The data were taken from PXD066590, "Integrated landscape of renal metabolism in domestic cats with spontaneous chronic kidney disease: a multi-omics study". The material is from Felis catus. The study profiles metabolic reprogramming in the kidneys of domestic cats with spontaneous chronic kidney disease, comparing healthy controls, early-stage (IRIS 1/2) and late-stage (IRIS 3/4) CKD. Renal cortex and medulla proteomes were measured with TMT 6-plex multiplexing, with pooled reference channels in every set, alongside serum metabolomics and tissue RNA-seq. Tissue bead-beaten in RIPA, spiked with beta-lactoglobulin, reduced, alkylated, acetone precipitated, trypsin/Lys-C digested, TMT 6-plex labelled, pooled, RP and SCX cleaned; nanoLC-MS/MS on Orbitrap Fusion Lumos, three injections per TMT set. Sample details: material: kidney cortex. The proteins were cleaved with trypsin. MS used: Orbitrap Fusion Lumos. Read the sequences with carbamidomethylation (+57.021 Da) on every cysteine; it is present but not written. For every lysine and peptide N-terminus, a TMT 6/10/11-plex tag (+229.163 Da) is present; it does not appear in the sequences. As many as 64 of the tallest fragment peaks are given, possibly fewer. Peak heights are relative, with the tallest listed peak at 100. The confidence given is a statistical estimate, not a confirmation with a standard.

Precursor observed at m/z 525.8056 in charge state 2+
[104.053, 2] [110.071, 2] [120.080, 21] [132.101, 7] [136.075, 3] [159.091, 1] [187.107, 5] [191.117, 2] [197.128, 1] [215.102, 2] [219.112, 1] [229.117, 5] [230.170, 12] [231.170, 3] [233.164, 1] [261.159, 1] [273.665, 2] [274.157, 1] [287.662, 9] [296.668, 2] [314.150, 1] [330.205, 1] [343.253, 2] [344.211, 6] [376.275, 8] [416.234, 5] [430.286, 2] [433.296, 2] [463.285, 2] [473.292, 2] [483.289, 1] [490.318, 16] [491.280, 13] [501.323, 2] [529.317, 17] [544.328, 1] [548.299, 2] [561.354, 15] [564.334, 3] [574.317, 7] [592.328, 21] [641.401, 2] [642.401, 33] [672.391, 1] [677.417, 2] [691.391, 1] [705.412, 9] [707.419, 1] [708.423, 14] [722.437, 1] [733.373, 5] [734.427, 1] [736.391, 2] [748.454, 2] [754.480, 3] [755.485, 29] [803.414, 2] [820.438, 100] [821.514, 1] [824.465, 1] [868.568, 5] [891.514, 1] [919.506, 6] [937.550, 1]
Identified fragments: y1+ +I 132.101; y2+ +V 231.170; b1+ +N 344.211; b2+ +F 491.280; b3+ +T 592.328; b4+ +L 705.412; b5+ +D 820.438; b6+ +V 919.506; b3-H2O+ 574.317; b5-NH3+ 803.414; a2+ 463.285; a3+ 564.334; a4+ 677.417; a6+ 891.514; internal DV-CO 187.107; internal DV 215.102; internal LD 229.117; imm. F 120.080; intact tag 230.170
Ranking:
#1 NFTLDVI (99%)
Modified residues: only the fixed ones
Theoretical neutral mass: 1049.5960 Da
Precursor error: +0.6 ppm
Matched intensity: 52%
Cleavages seen: 6 of 6
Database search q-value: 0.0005
Protein's organism: Felis catus
Residues the ladder does not order: none
Probably mixed in: DALLLIFANK/3 at m/z 526.00, with y1+ 376.275; b2+ 416.234; y2+ 490.318; b3+ 529.317; y3+ 561.354; b4+ 642.401; y4+ 708.423; b5+ 755.485; b6+ 868.568